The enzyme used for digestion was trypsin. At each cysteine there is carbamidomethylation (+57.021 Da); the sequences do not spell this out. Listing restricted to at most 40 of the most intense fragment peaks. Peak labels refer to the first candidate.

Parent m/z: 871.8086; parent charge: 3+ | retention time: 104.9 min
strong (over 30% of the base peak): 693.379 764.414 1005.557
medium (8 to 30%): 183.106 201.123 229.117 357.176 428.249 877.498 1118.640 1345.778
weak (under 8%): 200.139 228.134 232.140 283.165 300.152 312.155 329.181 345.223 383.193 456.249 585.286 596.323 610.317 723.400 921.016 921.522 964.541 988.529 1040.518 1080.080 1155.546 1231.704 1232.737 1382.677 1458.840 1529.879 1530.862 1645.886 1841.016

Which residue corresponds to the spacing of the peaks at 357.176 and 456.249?
For a gap of 99.073, the match is valine (V), with residue mass 99.068.

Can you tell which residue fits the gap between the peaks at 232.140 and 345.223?
Difference 113.083, in line with leucine or isoleucine (L/I) (residue mass 113.084).

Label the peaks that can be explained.
LN-CO internal at 200.139, a2 at 201.123, LN internal at 228.134, b2 at 229.117, y2 at 232.140, b3 at 300.152, PVD internal at 312.155, a4 at 329.181, y3 at 345.223, b4 at 357.176, PVDA internal at 383.193, a5 at 428.249, b5 at 456.249, b6 at 585.286, y6 at 596.323, PVDALN internal at 610.317, y7 at 693.379, y8 at 764.414, y9 at 877.498, y18(2+) at 921.016, y18(2+) 13C at 921.522, y19(2+) at 964.541, y10-NH3 at 988.529, y10 at 1005.557, y11 at 1118.640, b12 at 1155.546, y12 at 1231.704, y13 at 1345.778, b14 at 1382.677, y14 at 1458.840, y15 at 1529.879, y18 at 1841.016

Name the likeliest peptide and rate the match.
1. N[Deamidated]IAGVETSPVDALNLLQLAPGGHLGR	98%

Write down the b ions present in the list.
b2, b3, b4, b5, b6, b12 and b14.

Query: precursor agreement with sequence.
The m/z calculates to 871.8047, so the error is +4.5 ppm.

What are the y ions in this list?
y2, y3, y6, y7, y8, y9, y10, y11, y12, y13, y14, y15, y18 and y19.